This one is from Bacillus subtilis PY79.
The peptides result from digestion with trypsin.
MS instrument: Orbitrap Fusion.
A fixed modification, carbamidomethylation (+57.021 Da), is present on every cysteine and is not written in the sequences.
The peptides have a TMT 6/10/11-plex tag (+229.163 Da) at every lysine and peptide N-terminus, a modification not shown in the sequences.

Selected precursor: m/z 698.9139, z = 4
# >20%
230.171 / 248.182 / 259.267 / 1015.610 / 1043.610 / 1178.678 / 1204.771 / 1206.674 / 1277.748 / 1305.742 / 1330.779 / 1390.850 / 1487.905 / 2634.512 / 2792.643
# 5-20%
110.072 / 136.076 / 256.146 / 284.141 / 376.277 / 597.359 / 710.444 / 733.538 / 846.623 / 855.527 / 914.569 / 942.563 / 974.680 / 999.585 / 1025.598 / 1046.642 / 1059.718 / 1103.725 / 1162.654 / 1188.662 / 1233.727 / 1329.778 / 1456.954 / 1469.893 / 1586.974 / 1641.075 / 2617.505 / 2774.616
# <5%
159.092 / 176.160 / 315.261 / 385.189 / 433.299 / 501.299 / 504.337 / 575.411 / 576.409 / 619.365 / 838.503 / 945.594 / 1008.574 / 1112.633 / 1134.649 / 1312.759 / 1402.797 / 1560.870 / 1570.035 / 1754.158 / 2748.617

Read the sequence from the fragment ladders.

The 4+ precursor at m/z 698.9139 corresponds to a neutral mass of 2791.626 Da.

y series (read from the C-terminus; start 19.018, water plus a proton):
y1 376.277: +357.259 = K(+229.16)
y2 733.538: +357.261 = K(+229.16)
y3 846.623: +113.085 = L/I
y4 974.680: +128.057 = Q
y5 1103.725: +129.045 = E
y6 1204.771: +101.046 = T
y7 1390.850: +186.079 = W
y8 1487.905: +97.055 = P
y9 1586.974: +99.069 = V
Gap from the last y ion to MH+: 1205.66 = unidentified residues

Start at 1.007 (a proton) and follow the b series from the N-terminus:
b2 501.299: +500.292 = a gap (could be D + R, after taking off the terminal +229.16, in either order)
b ion 855.527: +354.228 = unidentified residues
b ion 942.563: +87.036 = S
b ion 1043.610: +101.047 = T
b ion 1206.674: +163.064 = Y
b ion 1305.742: +99.068 = V
b ion 1402.797: +97.055 = P

Combined: [gap 500.292][gap 354.228]STYVPWTEQLKK. These steps give only the mass of each gap. Each L may be isoleucine.

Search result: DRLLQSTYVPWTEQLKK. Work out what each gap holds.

- [+229.1629]-DR: calculated 500.291, observed 500.292
- LLQ: calculated 354.227, observed 354.228
The peptide's calculated mass is 2791.620 Da.

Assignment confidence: 0.99
Explained peaks:
mz,ion
136.076,Imm-Y
159.092,Imm-W
230.171,whole tag
256.146,internal-PW-CO
284.141,internal-PW
376.277,y1
385.189,internal-PWT
501.299,b2
597.359,b3-NH3
710.444,b4-NH3
733.538,y2
838.503,b5-NH3
846.623,y3
855.527,b5
914.569,a6
942.563,b6
974.680,y4
1015.610,a7
1025.598,b7-H2O
1043.610,b7
1103.725,y5
1178.678,a8
1188.662,b8-H2O
1204.771,y6
1206.674,b8
1277.748,a9
1305.742,b9
1390.850,y7
1402.797,b10
1469.893,y8-H2O
1487.905,y8
1586.974,y9
2792.643,p